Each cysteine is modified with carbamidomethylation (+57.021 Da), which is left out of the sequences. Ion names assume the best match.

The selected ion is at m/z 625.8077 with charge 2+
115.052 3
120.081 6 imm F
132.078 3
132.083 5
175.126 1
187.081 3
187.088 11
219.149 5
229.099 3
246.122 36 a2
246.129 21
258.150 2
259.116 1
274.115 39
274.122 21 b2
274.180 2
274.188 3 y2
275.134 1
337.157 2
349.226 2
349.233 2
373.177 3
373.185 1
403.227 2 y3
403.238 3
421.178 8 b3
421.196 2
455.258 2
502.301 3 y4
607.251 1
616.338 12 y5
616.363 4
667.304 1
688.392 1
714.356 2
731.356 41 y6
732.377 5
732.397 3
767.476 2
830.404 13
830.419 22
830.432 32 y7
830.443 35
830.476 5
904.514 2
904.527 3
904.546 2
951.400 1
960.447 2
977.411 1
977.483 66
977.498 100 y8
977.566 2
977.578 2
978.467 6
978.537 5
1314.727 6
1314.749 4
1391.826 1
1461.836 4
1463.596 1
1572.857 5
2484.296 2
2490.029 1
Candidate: SWFVDNVEVR, 99%
PTMs: none | Calculated mass: 1249.6091 Da | Precursor mass error: -6.6 ppm | Intensity explained: 44% | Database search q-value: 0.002 | Measured neutral mass: 1249.601 Da | Order not fixed by the main ion series: S1-W2, V9-R10

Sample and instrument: Digest: trypsin. For these measurements the instrument was TripleTOF 6600.